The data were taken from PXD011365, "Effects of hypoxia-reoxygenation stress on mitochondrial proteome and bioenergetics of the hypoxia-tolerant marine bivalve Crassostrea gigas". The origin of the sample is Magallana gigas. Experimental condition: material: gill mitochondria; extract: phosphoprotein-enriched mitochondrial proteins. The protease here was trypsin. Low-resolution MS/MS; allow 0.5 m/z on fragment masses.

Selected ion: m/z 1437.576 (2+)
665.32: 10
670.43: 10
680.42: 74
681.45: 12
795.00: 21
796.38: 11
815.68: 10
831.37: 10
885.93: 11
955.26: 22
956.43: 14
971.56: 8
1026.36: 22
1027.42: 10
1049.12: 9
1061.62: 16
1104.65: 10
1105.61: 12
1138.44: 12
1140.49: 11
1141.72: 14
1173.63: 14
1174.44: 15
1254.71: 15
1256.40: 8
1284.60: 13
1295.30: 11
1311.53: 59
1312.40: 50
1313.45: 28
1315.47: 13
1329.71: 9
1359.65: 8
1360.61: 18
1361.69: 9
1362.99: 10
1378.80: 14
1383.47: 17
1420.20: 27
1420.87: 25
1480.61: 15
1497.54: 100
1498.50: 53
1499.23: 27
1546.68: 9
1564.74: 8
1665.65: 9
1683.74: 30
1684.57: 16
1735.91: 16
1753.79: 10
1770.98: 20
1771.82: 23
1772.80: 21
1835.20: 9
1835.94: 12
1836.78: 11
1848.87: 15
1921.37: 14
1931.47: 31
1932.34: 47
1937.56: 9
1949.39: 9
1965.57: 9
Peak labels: {"y6": 680.42, "y8": 955.26, "y9": 1026.36, "y10": 1140.49, "y11": 1254.71, "y12": 1311.53, "y14": 1497.54, "y15": 1683.74, "y16^2": 885.93, "b9": 1104.65, "b16": 1848.87, "y14-NH3": 1480.61, "y15-H2O": 1665.65, "b10-H2O": 1173.63, "b10-NH3": 1174.44, "b11-H2O": 1359.65, "b11-NH3": 1360.61, "b13-NH3": 1546.68, "a6": 670.43, "y8 iso1": 956.43, "y9 iso1": 1027.42, "y12 iso1": 1312.40, "b11-NH3 iso1": 1361.69, "y14 iso1": 1498.50, "y15 iso1": 1684.57}
ID: LSQQQLMDC(cam)SWGEGNNAC(cam)DGGEDFR [0.90]
Mods: carbamidomethylation on C9 and carbamidomethylation on C18; Chemical formula: C115H172N36O45S3; Bonds covered: 9 of 24; Precursor neutral mass: 2873.137 Da